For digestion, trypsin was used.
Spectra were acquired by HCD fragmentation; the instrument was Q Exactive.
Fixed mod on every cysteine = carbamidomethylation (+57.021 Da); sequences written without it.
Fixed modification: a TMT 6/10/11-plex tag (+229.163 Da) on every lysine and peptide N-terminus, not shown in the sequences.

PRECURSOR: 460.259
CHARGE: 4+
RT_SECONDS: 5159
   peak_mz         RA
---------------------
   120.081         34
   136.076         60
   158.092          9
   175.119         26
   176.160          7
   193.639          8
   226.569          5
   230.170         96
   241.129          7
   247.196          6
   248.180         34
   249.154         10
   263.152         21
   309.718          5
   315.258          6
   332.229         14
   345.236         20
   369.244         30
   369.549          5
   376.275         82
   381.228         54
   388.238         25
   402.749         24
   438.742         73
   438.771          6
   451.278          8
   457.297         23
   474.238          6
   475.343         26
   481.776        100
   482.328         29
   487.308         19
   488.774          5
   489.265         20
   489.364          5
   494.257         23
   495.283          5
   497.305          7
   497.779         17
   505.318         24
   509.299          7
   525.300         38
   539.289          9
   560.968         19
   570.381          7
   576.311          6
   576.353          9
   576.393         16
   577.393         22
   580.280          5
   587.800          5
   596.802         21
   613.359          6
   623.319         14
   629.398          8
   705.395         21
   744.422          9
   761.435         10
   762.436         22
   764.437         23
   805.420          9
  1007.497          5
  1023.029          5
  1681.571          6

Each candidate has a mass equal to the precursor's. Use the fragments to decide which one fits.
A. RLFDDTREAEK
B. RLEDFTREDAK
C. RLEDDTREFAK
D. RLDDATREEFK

A - RLFDDTREAEK.

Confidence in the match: near certain
Matched peaks:
- 481.776: y6 2+
- 230.170: whole tag
- 376.275: y1
- 438.742: b5 2+
- 381.228: b4 2+
- 120.081: imm. F
- 482.328: b2-NH3
- 505.318: y2
- 596.802: y8 2+
- 705.395: y4
- 489.265: b6 2+
- 487.308: y2-H2O
- 623.319: b8-NH3 2+
- 576.353: y3
- 539.289: y7 2+
- 744.422: b4-NH3
- 193.639: b1 2+
- 629.398: b3-NH3
- 587.800: y8-H2O 2+